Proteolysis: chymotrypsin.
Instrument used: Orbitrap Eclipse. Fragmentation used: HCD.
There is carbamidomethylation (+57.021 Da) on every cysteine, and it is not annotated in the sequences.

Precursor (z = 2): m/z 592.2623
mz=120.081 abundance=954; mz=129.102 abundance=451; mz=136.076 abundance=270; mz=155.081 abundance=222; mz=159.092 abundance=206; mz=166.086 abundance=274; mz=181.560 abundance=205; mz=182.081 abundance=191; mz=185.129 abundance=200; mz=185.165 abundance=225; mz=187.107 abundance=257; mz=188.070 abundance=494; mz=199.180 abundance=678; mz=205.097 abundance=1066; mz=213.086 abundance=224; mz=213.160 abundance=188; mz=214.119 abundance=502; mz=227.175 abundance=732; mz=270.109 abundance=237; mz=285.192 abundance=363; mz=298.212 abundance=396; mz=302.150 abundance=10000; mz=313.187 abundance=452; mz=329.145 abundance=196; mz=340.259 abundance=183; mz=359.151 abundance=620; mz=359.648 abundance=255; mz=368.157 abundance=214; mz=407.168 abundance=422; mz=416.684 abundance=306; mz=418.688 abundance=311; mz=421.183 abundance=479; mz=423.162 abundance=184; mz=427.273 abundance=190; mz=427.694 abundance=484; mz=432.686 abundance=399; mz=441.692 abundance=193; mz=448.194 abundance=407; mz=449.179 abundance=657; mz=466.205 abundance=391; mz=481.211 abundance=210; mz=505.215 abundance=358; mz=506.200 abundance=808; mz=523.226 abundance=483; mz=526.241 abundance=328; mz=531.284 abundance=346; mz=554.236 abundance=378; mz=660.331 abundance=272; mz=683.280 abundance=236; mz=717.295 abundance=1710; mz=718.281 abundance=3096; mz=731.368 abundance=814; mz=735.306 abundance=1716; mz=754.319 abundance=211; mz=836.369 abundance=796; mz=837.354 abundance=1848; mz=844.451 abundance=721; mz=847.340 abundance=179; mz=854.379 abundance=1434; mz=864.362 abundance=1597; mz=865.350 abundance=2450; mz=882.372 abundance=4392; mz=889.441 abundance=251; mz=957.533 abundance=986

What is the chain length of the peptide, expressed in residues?
It has 10 residues.

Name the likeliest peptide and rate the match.
QAEHGPDFPW
Match confidence: 99%
Next best: none

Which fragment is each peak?
y2 (302.15), b8 (882.37), b7-NH3 (718.28), b8-NH3 (865.35), b7 (735.31), b7-H2O (717.30), b8-H2O (864.36), a8 (854.38), y1 (205.10), immonium F (120.08), b5-NH3 (506.20), b4-NH3 (449.18), b7-H2O++ (359.15), b5 (523.23), int. EHGP (421.18), int. HGPD (407.17), b4-H2O (448.19), b8-H2O++ (432.69), b4 (466.21), b5-H2O (505.22), int. GPD (270.11), int. PD (213.09), int. GP (155.08), b7++ (368.16), b9-H2O++ (481.21), immonium W (159.09), b3 (329.15), b8++ (441.69)

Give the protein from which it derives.
Phosphatidylserine lipase ABHD16A (ABHD16A, O95870), residues 504 to 513.